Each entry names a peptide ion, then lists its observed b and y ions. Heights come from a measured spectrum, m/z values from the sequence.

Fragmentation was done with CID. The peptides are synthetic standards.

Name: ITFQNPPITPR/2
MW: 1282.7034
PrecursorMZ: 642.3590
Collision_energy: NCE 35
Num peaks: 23
215.139 2 b2
272.172 23 y2
292.182 1 y5²⁺
340.708 3 y6²⁺
362.207 1 b3
373.219 39 y3
461.759 5 y8²⁺
486.303 1 y4
490.266 8 b4
535.293 21 y9²⁺
583.356 14 y5
585.817 5 y10²⁺
604.309 42 b5
680.409 100 y6
701.362 5 b6
794.452 30 y7
798.414 1 b7
911.499 29 b8
922.510 8 y8
1012.546 20 b9
1069.579 5 y9
1109.599 1 b10
1170.627 1 y10

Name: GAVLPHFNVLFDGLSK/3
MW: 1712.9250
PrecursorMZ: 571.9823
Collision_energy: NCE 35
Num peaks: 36
228.134 10 b3
234.145 1 y2
260.142 1 y5²⁺
288.169 1 b6²⁺
333.676 3 y6²⁺
341.218 10 b4
347.229 1 y3
390.219 7 y7²⁺
404.250 3 y4
418.724 1 b8²⁺
438.271 1 b5
468.259 13 b9²⁺
496.774 1 y9²⁺
519.277 5 y5
524.801 26 b10²⁺
598.335 2 b11²⁺
638.838 4 y11²⁺
655.848 2 b12²⁺
666.346 29 y6
684.359 1 b13²⁺
687.364 100 y12²⁺
722.398 1 b7
740.901 2 b14²⁺
743.906 69 y13²⁺
779.430 12 y7
784.417 12 b15²⁺
793.440 89 y14²⁺
836.441 2 b8
878.498 1 y8
935.510 8 b9
992.541 1 y9
1048.594 1 b10
1139.609 1 y10
1276.668 1 y11
1310.689 1 b12
1373.721 1 y12

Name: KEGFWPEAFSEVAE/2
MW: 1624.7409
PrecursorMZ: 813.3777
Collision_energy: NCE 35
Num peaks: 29
258.145 2 b2
315.166 1 b3
318.166 3 y3
447.209 2 y4
462.235 21 b4
473.227 1 b8²⁺
534.241 11 y5
546.761 1 b9²⁺
590.277 1 b10²⁺
648.314 100 b5
654.798 16 b11²⁺
681.309 13 y6
704.333 38 b12²⁺
739.851 53 b13²⁺
745.367 3 b6
752.346 5 y7
874.409 9 b7
881.389 1 y8
945.446 20 b8
978.441 76 y9
1092.515 24 b9
1164.521 13 y10
1179.547 6 b10
1308.589 18 b11
1311.589 1 y11
1368.611 2 y12
1407.658 28 b12
1478.695 2 b13
1497.653 1 y13

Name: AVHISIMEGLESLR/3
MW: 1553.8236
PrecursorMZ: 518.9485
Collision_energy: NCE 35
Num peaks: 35
171.113 1 b2
175.119 7 y1
188.121 1 y3²⁺
211.132 1 b4²⁺
252.642 2 y4²⁺
288.203 20 y2
308.172 1 b3
309.184 5 y5²⁺
311.190 1 b6²⁺
337.695 10 y6²⁺
375.235 74 y3
376.710 19 b7²⁺
402.217 13 y7²⁺
421.256 1 b4
441.231 30 b8²⁺
467.737 8 y8²⁺
469.742 21 b9²⁺
504.278 75 y4
524.279 1 y9²⁺
526.284 13 b10²⁺
567.795 3 y10²⁺
590.805 100 b11²⁺
617.362 10 y5
621.372 7 b6
634.321 39 b12²⁺
674.383 23 y6
690.863 26 b13²⁺
692.866 1 y12²⁺
742.401 1 y13²⁺
752.412 12 b7
803.426 10 y7
881.455 9 b8
934.466 1 y8
938.476 12 b9
1051.560 2 b10

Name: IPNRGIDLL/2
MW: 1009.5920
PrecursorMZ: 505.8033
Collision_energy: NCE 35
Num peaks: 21
211.144 2 b2
241.148 1 b4²⁺
245.186 10 y2
269.658 1 b5²⁺
325.187 1 b3
326.200 1 b6²⁺
360.213 3 y3
383.714 48 b7²⁺
400.735 1 y7²⁺
440.256 44 b8²⁺
449.261 100 y8²⁺
473.297 1 y4
481.288 3 b4
530.318 1 y5
538.310 5 b5
651.394 16 b6
686.420 1 y6
766.421 39 b7
800.462 10 y7
879.505 15 b8
897.515 15 y8

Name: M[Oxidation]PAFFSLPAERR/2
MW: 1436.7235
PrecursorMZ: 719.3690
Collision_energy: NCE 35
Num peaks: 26
245.095 5 b2
316.133 5 b3
331.220 34 y2
371.222 4 y6²⁺
460.263 2 y3
463.201 10 b4
488.272 5 y8²⁺
531.300 3 y4
561.806 14 y9²⁺
597.325 100 y10²⁺
610.269 11 b5
628.353 29 y5
632.313 10 b11²⁺
645.851 14 y11²⁺
697.301 32 b6
741.437 4 y6
810.385 9 b7
828.469 9 y7
907.438 2 b8
975.537 9 y8
978.475 3 b9
1107.518 12 b10
1122.605 6 y9
1193.643 4 y10
1263.619 12 b11
1290.695 4 y11

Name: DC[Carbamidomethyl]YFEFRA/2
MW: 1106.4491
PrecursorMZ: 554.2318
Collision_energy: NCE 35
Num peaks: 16
246.156 6 y2
276.065 45 b2
335.171 1 y5²⁺
393.224 27 y3
416.703 2 y6²⁺
439.128 29 b3
496.718 14 y7²⁺
509.708 49 b7²⁺
522.267 55 y4
586.197 15 b4
669.336 84 y5
715.239 14 b5
832.399 100 y6
862.308 7 b6
992.429 1 y7
1018.409 1 b7

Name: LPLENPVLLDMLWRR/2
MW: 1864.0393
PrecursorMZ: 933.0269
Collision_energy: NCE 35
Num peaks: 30
324.228 1 b3
331.220 1 y2
453.271 5 b4
495.271 1 y7²⁺
517.299 1 y3
567.314 10 b5
601.347 2 y9²⁺
630.383 3 y4
649.874 15 y10²⁺
664.366 2 b6
706.895 58 y11²⁺
761.424 100 y5
763.435 16 b7
771.417 22 y12²⁺
845.971 5 b14²⁺
876.451 29 y6
876.485 29 y14²⁺
876.519 29 b8
989.535 5 y7
989.603 5 b9
1102.619 3 y8
1104.630 47 b10
1201.687 1 y9
1235.670 1 b11
1298.740 7 y10
1348.755 1 b12
1412.783 2 y11
1534.834 1 b13
1541.826 2 y12
1690.935 10 b14

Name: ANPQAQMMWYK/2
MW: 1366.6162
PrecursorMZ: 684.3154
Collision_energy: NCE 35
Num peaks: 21
283.140 1 b3
310.176 2 y2
379.672 1 y5²⁺
411.199 1 b4
479.220 1 y7²⁺
482.236 1 b5
496.255 4 y3
543.249 1 y8²⁺
591.775 100 y9²⁺
610.294 1 b6
627.296 3 y4
648.797 1 y10²⁺
741.335 1 b7
758.336 2 y5
872.375 3 b8
886.395 3 y6
957.432 3 y7
1058.455 2 b9
1085.491 1 y8
1182.543 6 y9
1221.518 2 b10

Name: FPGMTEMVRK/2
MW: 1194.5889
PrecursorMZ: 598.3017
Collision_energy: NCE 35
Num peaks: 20
245.128 6 b2
302.150 9 b3
303.214 6 y2
382.210 3 y6²⁺
402.282 11 y3
433.190 10 b4
476.241 25 y8²⁺
524.768 100 y9²⁺
525.249 72 b9²⁺
533.323 26 y4
534.238 66 b5
662.365 16 y5
663.281 9 b6
763.413 40 y6
794.321 6 b7
893.390 5 b8
894.454 12 y7
951.475 41 y8
1048.528 10 y9
1049.491 13 b9

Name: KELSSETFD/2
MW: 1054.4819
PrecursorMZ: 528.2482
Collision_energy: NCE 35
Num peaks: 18
258.145 3 b2
273.150 1 b5²⁺
281.113 44 y2
337.671 1 b6²⁺
371.229 38 b3
382.161 19 y3
388.195 4 b7²⁺
458.261 24 b4
461.729 32 b8²⁺
511.203 17 y4
545.293 17 b5
598.235 18 y5
674.336 45 b6
685.268 30 y6
775.383 100 b7
798.352 11 y7
922.452 87 b8
927.394 1 y8

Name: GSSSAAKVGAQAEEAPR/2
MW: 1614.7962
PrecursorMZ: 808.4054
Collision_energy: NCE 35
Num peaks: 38
232.093 1 b3
272.172 3 y2
319.125 1 b4
343.209 7 y3
373.196 1 b9²⁺
390.162 3 b5
436.217 1 y8²⁺
461.199 6 b6
472.251 7 y4
508.262 1 b12²⁺
514.262 1 y10²⁺
572.783 1 b13²⁺
578.309 10 y11²⁺
589.294 5 b7
601.294 5 y5
613.828 5 y12²⁺
637.305 1 b14²⁺
649.347 4 y13²⁺
672.331 10 y6
688.362 38 b8
692.863 7 y14²⁺
721.350 1 b16²⁺
736.379 5 y15²⁺
745.384 7 b9
800.390 22 y7
816.421 1 b10
871.427 14 y8
928.448 100 y9
944.480 3 b11
1015.517 3 b12
1027.517 68 y10
1144.559 6 b13
1155.612 21 y11
1226.649 10 y12
1273.602 8 b14
1297.686 2 y13
1344.639 6 b15
1441.692 1 b16

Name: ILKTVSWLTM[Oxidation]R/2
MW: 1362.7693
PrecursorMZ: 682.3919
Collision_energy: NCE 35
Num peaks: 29
227.175 3 b2
278.197 1 b5²⁺
322.154 2 y2
355.270 6 b3
361.686 1 y5²⁺
405.202 1 y6²⁺
414.753 1 b7²⁺
423.202 10 y3
454.737 1 y7²⁺
456.318 14 b4
471.295 1 b8²⁺
505.260 1 y8²⁺
521.818 1 b9²⁺
536.286 14 y4
555.386 17 b5
569.308 100 y9²⁺
595.336 2 b10²⁺
625.850 20 y10²⁺
642.419 11 b6
722.365 18 y5
809.397 63 y6
828.498 8 b7
908.466 38 y7
941.582 8 b8
1009.514 65 y8
1042.630 3 b9
1137.609 12 y9
1189.665 3 b10
1250.693 1 y10